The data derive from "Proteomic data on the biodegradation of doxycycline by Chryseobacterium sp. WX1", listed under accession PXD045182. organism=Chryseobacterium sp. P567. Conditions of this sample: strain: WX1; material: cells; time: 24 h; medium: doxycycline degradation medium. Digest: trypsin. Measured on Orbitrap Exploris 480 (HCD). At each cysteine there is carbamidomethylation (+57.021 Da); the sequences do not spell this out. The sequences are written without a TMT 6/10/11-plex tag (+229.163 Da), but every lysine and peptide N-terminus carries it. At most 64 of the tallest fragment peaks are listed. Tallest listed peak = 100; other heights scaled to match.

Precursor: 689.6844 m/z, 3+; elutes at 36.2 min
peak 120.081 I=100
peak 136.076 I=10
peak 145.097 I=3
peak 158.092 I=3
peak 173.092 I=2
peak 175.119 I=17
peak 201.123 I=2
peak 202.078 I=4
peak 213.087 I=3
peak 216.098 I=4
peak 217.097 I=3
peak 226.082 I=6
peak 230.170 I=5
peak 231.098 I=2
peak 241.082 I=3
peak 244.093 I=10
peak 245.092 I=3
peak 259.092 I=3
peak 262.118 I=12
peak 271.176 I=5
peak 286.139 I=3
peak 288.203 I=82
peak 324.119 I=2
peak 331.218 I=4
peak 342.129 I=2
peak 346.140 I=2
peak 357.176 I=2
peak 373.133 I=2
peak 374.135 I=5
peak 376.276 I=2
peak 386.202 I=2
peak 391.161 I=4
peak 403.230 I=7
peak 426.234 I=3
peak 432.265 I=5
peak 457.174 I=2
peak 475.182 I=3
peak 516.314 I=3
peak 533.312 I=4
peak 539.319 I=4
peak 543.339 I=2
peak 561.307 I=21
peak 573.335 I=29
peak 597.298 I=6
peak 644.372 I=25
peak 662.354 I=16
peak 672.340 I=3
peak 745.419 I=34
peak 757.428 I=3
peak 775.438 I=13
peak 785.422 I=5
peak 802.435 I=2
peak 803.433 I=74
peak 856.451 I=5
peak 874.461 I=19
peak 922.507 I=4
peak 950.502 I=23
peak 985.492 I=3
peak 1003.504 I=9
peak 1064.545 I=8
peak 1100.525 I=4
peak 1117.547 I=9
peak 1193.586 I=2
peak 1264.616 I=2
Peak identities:
175.119,y1 +R
288.203,y2 +I
403.230,y3 +D
516.314,y4 +L
573.335,y5 +G
644.372,y6 +A
745.419,y7 +T
874.461,y8 +E
1003.504,y9 +E
1117.547,y10 +N
1264.616,y11 +F
331.218,b1 +T
432.265,b2 +T
561.307,b3 +E
803.433,b5 +EI
950.502,b6 +F
1064.545,b7 +N
1193.586,b8 +E
158.092,y1-NH3
271.176,y2-NH3
386.202,y3-NH3
856.451,y8-H2O
985.492,y9-H2O
1100.525,y10-NH3
672.340,b4-H2O
785.422,b5-H2O
533.312,a3
775.438,a5
922.507,a6
145.097,int. TA-CO
173.092,int. TA
213.087,int. TE-H2O
216.098,int. NE-CO
226.082,int. NE-H2O
231.098,int. TE
241.082,int. EE-H2O
244.093,int. NE
259.092,int. EE
262.118,int. FN
286.139,int. GLD
357.176,int. AGLD
373.133,int. NEE
391.161,int. FNE
120.081,imm(F)
230.170,cleaved tag
Leading candidate: TTEEIFNEETAGLDIR
Certainty: 99%
Other candidates: none in contention
Modifications: only the fixed ones | Chemical formula: C86[13C]4H144N21[15N]O33 | Monoisotopic mass: 2066.0371 Da | Matched intensity: 89% | Neutral mass: 2066.031 Da